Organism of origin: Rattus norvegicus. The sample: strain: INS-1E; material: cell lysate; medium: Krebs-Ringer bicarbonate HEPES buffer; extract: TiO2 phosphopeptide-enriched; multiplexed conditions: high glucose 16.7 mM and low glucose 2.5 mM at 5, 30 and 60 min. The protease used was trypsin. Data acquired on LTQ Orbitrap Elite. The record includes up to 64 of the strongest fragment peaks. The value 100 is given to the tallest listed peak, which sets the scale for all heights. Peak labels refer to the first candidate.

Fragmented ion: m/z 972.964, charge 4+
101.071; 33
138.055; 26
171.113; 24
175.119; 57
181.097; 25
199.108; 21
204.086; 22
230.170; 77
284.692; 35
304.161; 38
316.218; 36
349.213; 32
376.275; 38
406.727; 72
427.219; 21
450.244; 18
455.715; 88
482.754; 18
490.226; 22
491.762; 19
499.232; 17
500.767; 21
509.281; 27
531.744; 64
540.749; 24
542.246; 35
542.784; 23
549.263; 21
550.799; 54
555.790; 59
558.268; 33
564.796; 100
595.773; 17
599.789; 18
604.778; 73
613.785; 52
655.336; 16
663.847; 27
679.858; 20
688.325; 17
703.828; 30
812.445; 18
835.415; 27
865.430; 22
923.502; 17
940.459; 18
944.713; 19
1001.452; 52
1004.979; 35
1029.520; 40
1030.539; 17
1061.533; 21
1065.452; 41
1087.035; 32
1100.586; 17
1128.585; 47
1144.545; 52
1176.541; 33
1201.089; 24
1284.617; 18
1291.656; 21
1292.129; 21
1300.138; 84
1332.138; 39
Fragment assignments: y1 +R (175.12), y2 +E (304.16), y9 (1065.45), y15++ (1004.98), y18++ +DDI (1176.54), y21++ +PTL (1332.14), b5++ (455.72), b6++ +S (499.23), b8++ +TQ (613.79), y6-CH4SO (688.33), y9-CH4SO (1001.45), y18-CH4SO++ (1144.55), y21-CH4SO++ (1300.14), b3-H3PO4++ (284.69), b4-H3PO4++ (349.21), b5-H3PO4 (812.45), b5-H3PO4++ (406.73), b6-H3PO4++ (450.24), b6-H2O++ (490.23), b7-H3PO4++ (500.77), b7-H2O++ (540.75), b8-H3PO4 (1128.59), b8-H3PO4++ (564.80), b8-H2O++ (604.78), b10-H3PO4++ (663.85), b10-H2O++ (703.83), b13-H3PO4++ (835.42), internal-PT-CO (171.11), internal-PT-H2O (181.10), internal-PT (199.11), internal-PTLD (427.22), internal-PTLDD (542.25), Imm-Q (101.07), intact tag (230.17)
Leading candidate: (tmt)-RIS(ph)EDSTQPTLDDISQNQEK(tmt)PSETAM(ox)EER
Reliability: good
Elemental formula: C150[13C]8H261N42[15N]2O65PS; Theoretical neutral mass: 3887.8138 Da; Intensity explained: 64%; Cleavages seen: 8 of 28; Protein: Outer dynein arm-docking complex subunit 4 (Odad4, A6HJ41); Protein positions: 603-631; Taxon: Rattus norvegicus; Precursor neutral mass: 3887.827 Da